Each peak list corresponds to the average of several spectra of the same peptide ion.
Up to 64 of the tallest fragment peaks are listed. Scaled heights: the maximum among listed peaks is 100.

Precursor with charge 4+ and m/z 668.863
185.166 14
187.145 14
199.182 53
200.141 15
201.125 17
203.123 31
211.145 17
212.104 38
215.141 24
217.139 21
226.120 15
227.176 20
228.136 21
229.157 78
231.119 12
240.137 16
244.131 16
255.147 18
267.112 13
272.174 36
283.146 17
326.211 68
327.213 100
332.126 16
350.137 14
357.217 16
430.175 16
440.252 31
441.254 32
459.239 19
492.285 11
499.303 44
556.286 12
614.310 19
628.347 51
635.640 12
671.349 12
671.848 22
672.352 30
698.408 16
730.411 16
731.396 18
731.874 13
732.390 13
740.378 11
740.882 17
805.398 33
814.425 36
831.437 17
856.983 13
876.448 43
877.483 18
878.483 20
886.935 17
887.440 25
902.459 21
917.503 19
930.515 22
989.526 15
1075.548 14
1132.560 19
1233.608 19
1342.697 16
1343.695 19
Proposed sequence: LIEKVDVHAIAHLTGGGFWENIPR (90%)
Mods: none
Chemical formula: C123H190N34O33
Monoisotopic mass: 2671.4235 Da
Backbone bonds with an ion: 9 of 23
Protein's organism: Escherichia coli
Annotation:
185.166 14 none
187.145 14 none
199.182 53 a2
200.141 15 none
201.125 17 none
203.123 31 none
211.145 17 none
212.104 38 none
215.141 24 none
217.139 21 none
226.120 15 none
227.176 20 b2
228.136 21 none
229.157 78 none
231.119 12 none
240.137 16 none
244.131 16 none
255.147 18 y2-NH3
267.112 13 none
272.174 36 y2
283.146 17 none
326.211 68 none
327.213 100 none
332.126 16 none
350.137 14 none
357.217 16 int EKV
430.175 16 int WEN
440.252 31 none
441.254 32 none
459.239 19 none
492.285 11 none
499.303 44 y4
556.286 12 none
614.310 19 none
628.347 51 y5
635.640 12 none
671.349 12 none
671.848 22 none
672.352 30 none
698.408 16 b6
730.411 16 none
731.396 18 none
731.874 13 none
732.390 13 none
740.378 11 none
740.882 17 none
805.398 33 none
814.425 36 y6
831.437 17 none
856.983 13 none
876.448 43 none
877.483 18 none
878.483 20 none
886.935 17 none
887.440 25 none
902.459 21 none
917.503 19 none
930.515 22 none
989.526 15 none
1075.548 14 y9
1132.560 19 y10
1233.608 19 y11
1342.697 16 none
1343.695 19 none

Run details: The origin of the sample is Escherichia coli. MS2 fragmentation method: HCD.